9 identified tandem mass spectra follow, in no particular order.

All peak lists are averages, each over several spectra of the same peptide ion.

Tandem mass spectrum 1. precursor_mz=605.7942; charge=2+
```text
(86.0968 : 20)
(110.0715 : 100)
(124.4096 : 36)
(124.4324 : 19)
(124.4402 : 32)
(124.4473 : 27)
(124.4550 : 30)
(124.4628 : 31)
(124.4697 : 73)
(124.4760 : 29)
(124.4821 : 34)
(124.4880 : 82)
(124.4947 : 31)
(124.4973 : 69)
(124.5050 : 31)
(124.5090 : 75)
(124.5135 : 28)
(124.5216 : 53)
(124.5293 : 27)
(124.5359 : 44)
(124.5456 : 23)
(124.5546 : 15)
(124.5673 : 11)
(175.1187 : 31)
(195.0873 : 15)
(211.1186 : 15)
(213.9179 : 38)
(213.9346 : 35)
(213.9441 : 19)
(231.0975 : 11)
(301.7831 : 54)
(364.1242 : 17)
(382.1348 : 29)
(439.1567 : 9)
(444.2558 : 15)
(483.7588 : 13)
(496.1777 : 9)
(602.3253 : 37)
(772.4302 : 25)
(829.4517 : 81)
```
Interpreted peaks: y1 175.1187, y4 444.2558, y6 602.3253, y8 772.4302, y9 829.4517, y10^2 483.7588, b3 382.1348, b4 439.1567, b5 496.1777, b3-H2O 364.1242, imm. L/I 86.0968, imm. H 110.0715
Peptide call: DEHGGIGTPATR - 0.99

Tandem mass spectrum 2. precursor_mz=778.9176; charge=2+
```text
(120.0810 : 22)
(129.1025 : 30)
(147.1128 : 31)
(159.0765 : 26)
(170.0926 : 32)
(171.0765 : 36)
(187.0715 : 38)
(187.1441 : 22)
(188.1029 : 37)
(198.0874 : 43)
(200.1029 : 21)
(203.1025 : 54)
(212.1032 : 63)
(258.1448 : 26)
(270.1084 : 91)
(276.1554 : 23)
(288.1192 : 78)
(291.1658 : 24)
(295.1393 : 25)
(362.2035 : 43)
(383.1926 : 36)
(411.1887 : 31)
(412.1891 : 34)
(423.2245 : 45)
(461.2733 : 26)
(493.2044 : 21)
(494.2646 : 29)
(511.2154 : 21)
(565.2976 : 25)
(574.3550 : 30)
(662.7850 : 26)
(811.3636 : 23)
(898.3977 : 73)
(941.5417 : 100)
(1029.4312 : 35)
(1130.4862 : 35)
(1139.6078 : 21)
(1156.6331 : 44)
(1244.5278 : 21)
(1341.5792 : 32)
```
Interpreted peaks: y1 147.1128, y3 291.1658, y4 362.2035, y5 461.2733, y6 574.3550, y10 941.5417, y12 1156.6331, b2 187.0715, b3 288.1192, y1-H2O 129.1025, y12-NH3 1139.6078, b3-H2O 270.1084, b4-H2O 383.1926, a2 159.0765, int VAS 258.1448
Peptide call: DATINTPNGVLVASGK - 0.99

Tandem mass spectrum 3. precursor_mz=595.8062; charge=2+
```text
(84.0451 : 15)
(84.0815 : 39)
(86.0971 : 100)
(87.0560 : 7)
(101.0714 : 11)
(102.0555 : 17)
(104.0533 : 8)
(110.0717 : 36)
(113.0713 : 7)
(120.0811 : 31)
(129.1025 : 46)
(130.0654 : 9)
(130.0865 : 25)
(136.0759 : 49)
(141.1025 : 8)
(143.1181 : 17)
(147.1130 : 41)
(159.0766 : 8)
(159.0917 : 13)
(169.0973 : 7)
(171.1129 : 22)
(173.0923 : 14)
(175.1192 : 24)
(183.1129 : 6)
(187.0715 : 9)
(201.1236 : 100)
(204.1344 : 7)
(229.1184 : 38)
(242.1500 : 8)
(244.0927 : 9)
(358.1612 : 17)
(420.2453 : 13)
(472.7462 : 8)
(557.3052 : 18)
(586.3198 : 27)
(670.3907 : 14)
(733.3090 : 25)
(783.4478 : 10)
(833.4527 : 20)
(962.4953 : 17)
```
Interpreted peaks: y1 147.1130, y4 420.2453, y5 557.3052, y6 670.3907, y7 833.4527, y8 962.4953, b2 229.1184, b3 358.1612, y1-H2O 129.1025, y1-NH3 130.0865, y8-H2O^2 472.7462, a2 201.1236, imm. E-H2O 84.0451, imm. K-NH3 84.0815, imm. L/I 86.0971, imm. E 102.0555, imm. H 110.0717, imm. Y 136.0759
Peptide call: DLEYLHSSVK - 0.99

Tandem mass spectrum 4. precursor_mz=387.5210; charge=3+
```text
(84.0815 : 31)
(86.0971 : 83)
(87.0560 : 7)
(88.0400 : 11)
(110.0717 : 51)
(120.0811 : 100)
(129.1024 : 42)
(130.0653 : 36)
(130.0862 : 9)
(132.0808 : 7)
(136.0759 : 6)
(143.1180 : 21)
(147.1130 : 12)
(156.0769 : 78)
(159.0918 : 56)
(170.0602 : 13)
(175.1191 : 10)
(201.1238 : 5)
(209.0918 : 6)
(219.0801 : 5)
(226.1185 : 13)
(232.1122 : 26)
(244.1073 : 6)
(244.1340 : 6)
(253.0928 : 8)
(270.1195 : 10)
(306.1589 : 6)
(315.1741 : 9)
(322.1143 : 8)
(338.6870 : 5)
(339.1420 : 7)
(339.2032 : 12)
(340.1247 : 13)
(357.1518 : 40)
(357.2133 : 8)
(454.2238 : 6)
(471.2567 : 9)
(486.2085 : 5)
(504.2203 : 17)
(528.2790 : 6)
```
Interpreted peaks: y1 156.0769, y2 270.1195, y3 357.1518, y4 504.2203, b3 357.2133, b4 471.2567, y2-NH3 253.0928, y3-H2O 339.1420, y3-NH3 340.1247, y4-H2O 486.2085, b2-H2O 226.1185, b3-H2O 339.2032, a1 88.0400, imm. K-NH3 84.0815, imm. L/I 86.0971, imm. N 87.0560, imm. H 110.0717, imm. F 120.0811, imm. W 159.0918
Peptide call: DKLNWFSNH - 0.99

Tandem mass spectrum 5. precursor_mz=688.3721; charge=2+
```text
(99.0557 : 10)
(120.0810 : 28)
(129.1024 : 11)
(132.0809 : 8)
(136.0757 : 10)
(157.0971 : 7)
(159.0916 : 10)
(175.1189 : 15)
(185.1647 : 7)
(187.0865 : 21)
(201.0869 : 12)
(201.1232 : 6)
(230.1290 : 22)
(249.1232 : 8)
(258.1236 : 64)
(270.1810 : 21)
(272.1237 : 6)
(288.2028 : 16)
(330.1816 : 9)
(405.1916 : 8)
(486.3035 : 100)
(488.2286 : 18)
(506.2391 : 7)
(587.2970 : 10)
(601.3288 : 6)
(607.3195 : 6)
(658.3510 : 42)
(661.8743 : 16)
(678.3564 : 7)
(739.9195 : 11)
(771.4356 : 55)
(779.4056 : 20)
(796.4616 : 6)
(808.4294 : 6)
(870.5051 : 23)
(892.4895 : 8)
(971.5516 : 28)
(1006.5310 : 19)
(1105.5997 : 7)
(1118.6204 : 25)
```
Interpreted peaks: y1 175.1189, y4 486.3035, y5 601.3288, y6 658.3510, y7 771.4356, y8 870.5051, y9 971.5516, y10 1118.6204, b2 258.1236, b3 405.1916, b4 506.2391, b4-H2O 488.2286, b5-H2O 587.2970, a2 230.1290, int TV 201.1232, int FT 249.1232, int VLG 270.1810, imm. F 120.0810, imm. W 159.0916
Peptide call: AWFTVLGDPLTR - 0.99

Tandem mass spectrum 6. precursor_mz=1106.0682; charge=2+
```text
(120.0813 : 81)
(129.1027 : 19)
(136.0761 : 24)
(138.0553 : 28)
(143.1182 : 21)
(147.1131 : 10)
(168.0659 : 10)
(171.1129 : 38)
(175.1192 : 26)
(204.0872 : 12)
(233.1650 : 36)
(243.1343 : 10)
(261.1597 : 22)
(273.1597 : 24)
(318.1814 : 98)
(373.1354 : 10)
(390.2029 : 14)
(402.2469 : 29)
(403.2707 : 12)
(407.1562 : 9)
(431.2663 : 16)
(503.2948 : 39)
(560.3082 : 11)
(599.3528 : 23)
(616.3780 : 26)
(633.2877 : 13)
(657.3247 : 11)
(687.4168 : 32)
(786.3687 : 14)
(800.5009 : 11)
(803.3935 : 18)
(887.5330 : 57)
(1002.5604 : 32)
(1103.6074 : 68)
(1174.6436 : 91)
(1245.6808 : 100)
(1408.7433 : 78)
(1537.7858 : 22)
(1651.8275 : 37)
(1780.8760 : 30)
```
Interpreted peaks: y1 175.1192, y4 402.2469, y5 503.2948, y6 616.3780, y7 687.4168, y8 800.5009, y9 887.5330, y10 1002.5604, y11 1103.6074, y12 1174.6436, y13 1245.6808, y14 1408.7433, y15 1537.7858, y16 1651.8275, y17 1780.8760, b2 171.1129, b3 318.1814, b4 431.2663, b5 560.3082, b7 803.3935, y6-NH3 599.3528, b6-NH3 657.3247, b7-NH3 786.3687, a2 143.1182, a4 403.2707, int FI-CO 233.1650, int IE 243.1343, int FI 261.1597, int ENE 373.1354, int FIE 390.2029, int NEY 407.1562, imm. F 120.0813, imm. Y 136.0761
Peptide call: AVFIENEYAATDSLALTGGLR - 0.99

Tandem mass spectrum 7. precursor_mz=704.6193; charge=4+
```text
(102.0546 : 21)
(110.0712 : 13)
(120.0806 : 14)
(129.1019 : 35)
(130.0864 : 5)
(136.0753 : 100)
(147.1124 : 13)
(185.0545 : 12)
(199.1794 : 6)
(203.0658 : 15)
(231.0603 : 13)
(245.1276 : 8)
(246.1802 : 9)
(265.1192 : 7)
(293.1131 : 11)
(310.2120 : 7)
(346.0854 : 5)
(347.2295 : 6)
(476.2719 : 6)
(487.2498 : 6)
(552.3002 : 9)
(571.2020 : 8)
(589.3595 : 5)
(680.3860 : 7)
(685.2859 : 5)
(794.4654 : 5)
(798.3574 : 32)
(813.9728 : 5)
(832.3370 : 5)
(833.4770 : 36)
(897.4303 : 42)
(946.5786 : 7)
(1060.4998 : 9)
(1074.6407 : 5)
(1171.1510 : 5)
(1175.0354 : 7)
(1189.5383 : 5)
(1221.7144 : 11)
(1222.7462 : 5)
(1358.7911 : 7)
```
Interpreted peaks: y1 147.1124, y2 246.1802, y3 347.2295, y4 476.2719, y5 589.3595, y7 833.4770, y8 946.5786, y9 1074.6407, y10 1221.7144, y11 1358.7911, b2 231.0603, b3 346.0854, y1-H2O 129.1019, y1-NH3 130.0864, b5-H2O 571.2020, a2 203.0658, int PF 245.1276, int YE-CO 265.1192, int YE 293.1131, int PLV 310.2120, int PFIE 487.2498, int PGLHF 552.3002, int PGLHFK 680.3860, imm. E 102.0546, imm. H 110.0712, imm. F 120.0806, imm. Y 136.0753
Peptide call: DDDN(deam)KPLVYEPGLHFKIPFIETVK - 0.99

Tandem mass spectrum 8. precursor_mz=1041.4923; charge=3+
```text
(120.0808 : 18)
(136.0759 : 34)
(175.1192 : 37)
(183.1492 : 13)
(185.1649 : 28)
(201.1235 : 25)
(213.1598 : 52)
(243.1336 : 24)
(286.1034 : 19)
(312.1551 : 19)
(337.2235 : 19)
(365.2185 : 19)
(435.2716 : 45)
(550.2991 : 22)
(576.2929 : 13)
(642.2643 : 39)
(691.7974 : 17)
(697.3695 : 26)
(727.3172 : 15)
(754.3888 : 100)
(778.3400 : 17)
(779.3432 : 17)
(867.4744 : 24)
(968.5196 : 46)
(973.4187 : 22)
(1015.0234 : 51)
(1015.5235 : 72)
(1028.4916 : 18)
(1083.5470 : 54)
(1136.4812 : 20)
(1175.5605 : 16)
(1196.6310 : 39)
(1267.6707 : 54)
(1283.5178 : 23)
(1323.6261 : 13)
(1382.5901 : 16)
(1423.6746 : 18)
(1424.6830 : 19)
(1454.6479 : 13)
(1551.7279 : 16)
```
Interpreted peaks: y1 175.1192, y3 435.2716, y4 550.2991, y5 697.3695, y6 754.3888, y7 867.4744, y8 968.5196, y9 1083.5470, y10 1196.6310, y11 1267.6707, b8 973.4187, b9 1136.4812, b10 1283.5178, b10^2 642.2643, b11 1382.5901, b11^2 691.7974, b12^2 727.3172, a2 201.1235, imm. F 120.0808, imm. Y 136.0759
Peptide call: DIDENRTEYM(ox)VASESVALDTLGFDFLR - 0.99

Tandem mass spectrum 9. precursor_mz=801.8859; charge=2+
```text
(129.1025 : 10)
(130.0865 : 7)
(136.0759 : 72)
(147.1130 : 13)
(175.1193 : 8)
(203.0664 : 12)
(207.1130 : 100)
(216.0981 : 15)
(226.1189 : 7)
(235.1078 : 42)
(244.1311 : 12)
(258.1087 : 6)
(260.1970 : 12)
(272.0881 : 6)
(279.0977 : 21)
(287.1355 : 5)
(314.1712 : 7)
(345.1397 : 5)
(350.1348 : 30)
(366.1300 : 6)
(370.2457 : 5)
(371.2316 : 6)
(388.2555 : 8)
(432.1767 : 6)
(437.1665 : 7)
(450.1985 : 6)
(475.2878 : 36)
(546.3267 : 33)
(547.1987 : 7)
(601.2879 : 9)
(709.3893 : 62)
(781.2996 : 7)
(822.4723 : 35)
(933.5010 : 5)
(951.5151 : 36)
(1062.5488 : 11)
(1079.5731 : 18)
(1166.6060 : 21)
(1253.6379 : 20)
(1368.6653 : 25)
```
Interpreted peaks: y1 147.1130, y2 260.1970, y3 388.2555, y4 475.2878, y5 546.3267, y6 709.3893, y7 822.4723, y8 951.5151, y9 1079.5731, y10 1166.6060, y11 1253.6379, y12 1368.6653, b2 235.1078, b3 350.1348, b4 437.1665, b7 781.2996, y1-H2O 129.1025, y1-NH3 130.0865, y3-H2O 370.2457, y3-NH3 371.2316, y8-H2O 933.5010, y9-NH3 1062.5488, a2 207.1130, int DS 203.0664, int SQ 216.0981, int QE 258.1087, int YD 279.0977, int ASQ 287.1355, int SQE 345.1397, int YDS 366.1300, int SSQE 432.1767, int YASQ 450.1985, imm. Y 136.0759
Peptide call: AYDSSQEIYASQIK - 0.99

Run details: The biological source of the sample is Escherichia coli. MS/MS fragmentation: HCD.